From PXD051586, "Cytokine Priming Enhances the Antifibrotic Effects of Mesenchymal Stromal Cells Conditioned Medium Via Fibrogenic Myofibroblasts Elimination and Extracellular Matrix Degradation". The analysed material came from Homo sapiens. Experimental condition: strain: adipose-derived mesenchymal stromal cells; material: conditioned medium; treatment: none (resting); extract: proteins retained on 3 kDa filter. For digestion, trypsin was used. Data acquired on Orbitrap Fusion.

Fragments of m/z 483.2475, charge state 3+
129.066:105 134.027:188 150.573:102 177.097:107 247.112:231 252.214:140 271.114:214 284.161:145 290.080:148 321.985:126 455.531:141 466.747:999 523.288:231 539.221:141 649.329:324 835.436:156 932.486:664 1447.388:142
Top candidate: GAC(+58.01)LLPK(+58.01)IETMR - 0.75; anything else - 0.25
Fragment ions:
129.066	b2+
284.161	PK(+58.01) internal
290.080	b3+
466.747	y7++
523.288	y8++
649.329	y5+
835.436	y6+
932.486	y7+